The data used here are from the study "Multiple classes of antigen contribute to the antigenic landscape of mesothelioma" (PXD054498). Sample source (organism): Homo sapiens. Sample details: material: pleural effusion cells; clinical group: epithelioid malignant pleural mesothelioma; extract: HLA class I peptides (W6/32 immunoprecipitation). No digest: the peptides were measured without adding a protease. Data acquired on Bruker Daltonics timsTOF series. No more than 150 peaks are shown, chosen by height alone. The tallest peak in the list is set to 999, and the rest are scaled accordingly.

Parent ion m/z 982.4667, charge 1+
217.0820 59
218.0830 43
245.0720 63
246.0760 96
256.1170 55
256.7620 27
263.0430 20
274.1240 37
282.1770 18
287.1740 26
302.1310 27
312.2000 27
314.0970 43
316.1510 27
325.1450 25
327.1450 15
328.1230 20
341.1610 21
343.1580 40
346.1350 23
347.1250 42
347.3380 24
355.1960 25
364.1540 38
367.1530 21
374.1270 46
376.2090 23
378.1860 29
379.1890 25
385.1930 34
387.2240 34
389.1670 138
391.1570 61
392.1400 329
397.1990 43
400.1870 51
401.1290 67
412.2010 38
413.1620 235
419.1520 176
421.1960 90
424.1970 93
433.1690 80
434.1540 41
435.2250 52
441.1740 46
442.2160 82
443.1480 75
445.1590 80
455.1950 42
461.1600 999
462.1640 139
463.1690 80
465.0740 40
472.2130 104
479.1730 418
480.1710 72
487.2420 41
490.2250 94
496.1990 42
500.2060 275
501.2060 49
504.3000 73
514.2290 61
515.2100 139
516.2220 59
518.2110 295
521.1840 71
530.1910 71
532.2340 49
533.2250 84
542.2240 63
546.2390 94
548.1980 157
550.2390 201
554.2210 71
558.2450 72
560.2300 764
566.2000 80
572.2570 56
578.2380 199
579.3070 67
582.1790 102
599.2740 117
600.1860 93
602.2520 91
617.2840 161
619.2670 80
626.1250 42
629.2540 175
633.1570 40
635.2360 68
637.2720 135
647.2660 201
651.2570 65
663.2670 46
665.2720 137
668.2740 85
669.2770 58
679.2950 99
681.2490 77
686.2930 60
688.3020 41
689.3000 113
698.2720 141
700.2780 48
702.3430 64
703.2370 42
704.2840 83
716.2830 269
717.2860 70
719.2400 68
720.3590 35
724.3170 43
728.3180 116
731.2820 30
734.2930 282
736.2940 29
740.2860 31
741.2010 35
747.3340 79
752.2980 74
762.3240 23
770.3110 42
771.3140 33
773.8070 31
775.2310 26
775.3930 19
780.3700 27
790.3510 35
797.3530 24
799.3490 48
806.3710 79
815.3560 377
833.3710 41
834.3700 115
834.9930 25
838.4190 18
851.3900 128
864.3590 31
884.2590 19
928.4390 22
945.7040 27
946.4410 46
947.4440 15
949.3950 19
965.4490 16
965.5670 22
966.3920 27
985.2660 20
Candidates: {"DEFSVSSVL": "confident"}
Mods: none
Calculated monoisotopic mass: 981.4655 Da
Protein: Serine/threonine-protein kinase MRCK beta (CDC42BPB, Q9Y5S2)
Protein's organism: Homo sapiens
Order taken from the database: D1-E2, V8-L9
Assignments: 504.3000 -> y5, 245.0720 -> b2, 392.1400 -> b3, 479.1730 -> b4, 578.2380 -> b5, 665.2720 -> b6, 752.2980 -> b7, 387.2240 -> y4-H2O, 461.1600 -> b4-H2O, 560.2300 -> b5-H2O, 647.2660 -> b6-H2O, 734.2930 -> b7-H2O, 833.3710 -> b8-H2O, 217.0820 -> a2, 364.1540 -> a3, 550.2390 -> a5, 637.2720 -> a6, 724.3170 -> a7, 965.4490 -> prec-NH3, 462.1640 -> b4-H2O+i, 463.1690 -> b4-H2O+2i, 480.1710 -> b4+i